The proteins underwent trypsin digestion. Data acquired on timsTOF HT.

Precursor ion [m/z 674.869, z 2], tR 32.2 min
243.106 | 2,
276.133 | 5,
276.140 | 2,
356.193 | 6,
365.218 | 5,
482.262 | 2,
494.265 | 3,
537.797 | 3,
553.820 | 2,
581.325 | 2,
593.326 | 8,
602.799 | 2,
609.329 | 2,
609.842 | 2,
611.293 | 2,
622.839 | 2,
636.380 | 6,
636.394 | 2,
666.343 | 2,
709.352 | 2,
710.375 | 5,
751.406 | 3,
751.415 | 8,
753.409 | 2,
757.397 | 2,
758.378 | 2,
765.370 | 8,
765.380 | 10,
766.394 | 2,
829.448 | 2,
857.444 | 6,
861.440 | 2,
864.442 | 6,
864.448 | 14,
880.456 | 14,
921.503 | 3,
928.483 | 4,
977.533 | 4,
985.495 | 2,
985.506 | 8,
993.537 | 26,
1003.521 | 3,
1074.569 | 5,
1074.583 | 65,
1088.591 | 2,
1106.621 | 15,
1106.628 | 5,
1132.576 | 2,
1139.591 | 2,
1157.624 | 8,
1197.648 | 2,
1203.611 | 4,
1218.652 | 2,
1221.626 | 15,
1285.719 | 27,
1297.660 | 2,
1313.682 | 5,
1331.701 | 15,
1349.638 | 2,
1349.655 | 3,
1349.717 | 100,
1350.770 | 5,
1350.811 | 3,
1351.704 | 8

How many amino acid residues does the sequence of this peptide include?
It has 11 residues.

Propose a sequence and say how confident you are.
NQILEDYKLGR, almost certain, 99%

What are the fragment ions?
243.11,b2
356.19,b3
553.82,y9++
609.33,y10-NH3++
636.38,y5
666.34,parent-NH3++
751.41,y6
880.46,y7
993.54,y8
1088.59,y9-H2O
1106.62,y9
Apparently also in the isolation window: KM(+15.99)PLVGDVEFAK, charge 2, m/z 675.37; its peaks: b2 276.14, y3 365.22, y4 494.27, y5 593.33, b7 757.40, y7 765.38, y8 864.45, y9 977.53, b9 985.51, y10 1074.58, b10 1132.58, b11 1203.61, y11 1221.63